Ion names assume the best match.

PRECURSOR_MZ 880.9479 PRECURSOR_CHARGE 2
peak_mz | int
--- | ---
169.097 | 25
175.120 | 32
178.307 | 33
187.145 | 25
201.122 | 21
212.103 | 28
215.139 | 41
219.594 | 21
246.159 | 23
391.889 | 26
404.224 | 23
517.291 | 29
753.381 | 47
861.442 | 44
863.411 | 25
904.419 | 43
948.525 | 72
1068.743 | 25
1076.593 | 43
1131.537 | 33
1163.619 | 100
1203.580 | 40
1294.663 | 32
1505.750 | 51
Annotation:
1163.619  y11
948.525  y9
1505.750  y14
753.381  y14(2+)
1076.593  y10
1294.663  y12
175.120  y1
212.103  internal-PN
169.097  b2
246.159  y2
Putative peptide: PASPNMSQGYLAQVAAR
Conf.: 50%
Next best: PASPNMSQGYIAQVAAR [50%]
These differ only by I and L, which have the same mass.

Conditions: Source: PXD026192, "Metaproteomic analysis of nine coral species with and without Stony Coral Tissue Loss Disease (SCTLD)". Cleaved with trypsin. Measurements were performed with Orbitrap Fusion Lumos as the instrument.